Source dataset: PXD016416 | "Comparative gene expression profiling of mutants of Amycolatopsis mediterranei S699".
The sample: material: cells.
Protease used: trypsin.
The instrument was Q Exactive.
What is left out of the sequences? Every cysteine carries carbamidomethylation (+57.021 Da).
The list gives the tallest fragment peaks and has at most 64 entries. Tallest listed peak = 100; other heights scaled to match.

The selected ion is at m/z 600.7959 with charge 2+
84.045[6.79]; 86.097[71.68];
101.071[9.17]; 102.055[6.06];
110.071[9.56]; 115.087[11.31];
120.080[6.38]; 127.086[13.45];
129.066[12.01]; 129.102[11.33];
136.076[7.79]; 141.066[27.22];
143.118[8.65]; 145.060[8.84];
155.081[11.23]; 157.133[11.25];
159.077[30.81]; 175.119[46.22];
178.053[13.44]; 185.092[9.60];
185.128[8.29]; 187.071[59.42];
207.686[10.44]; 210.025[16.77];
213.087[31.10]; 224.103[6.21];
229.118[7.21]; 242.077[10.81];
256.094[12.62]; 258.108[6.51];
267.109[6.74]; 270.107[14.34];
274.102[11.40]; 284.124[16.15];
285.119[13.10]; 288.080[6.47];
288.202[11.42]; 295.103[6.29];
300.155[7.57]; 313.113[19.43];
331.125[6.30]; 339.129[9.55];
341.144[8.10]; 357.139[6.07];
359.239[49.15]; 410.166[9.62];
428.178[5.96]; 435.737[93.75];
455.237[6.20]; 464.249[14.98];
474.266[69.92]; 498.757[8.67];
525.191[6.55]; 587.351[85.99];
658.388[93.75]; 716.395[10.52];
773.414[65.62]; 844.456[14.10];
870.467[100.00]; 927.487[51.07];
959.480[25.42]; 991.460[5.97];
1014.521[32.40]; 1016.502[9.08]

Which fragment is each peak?
175.119 is y1 | 288.202 is y2 | 359.239 is y3 | 474.266 is y4 | 587.351 is y5 | 658.388 is y6 | 773.414 is y7 | 870.467 is y8 | 435.737 is y8 2+ | 927.487 is y9 | 464.249 is y9 2+ | 1014.521 is y10 | 187.071 is b2 | 274.102 is b3 | 331.125 is b4 | 428.178 is b5 | 498.757 is y10-H2O 2+ | 256.094 is b3-H2O | 313.113 is b4-H2O | 410.166 is b5-H2O | 525.191 is b6-H2O | 159.077 is a2 | 127.086 is internal-GP-CO | 145.060 is internal-SG | 155.081 is internal-GP | 157.133 is internal-AL-CO | 185.092 is internal-PD-CO | 185.128 is internal-AL | 213.087 is internal-PD | 229.118 is internal-LD | 270.107 is internal-GPD | 284.124 is internal-PDA | 300.155 is internal-DAL | 341.144 is internal-GPDA | 357.139 is internal-DSGP | 86.097 is Imm-L/I

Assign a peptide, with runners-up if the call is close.
  ADSGPDALDALR, confident, 99%

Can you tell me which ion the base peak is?
The peak at m/z 870.467 is the ion y8, which here means the last 8 residues (PDALDALR), charge 1+.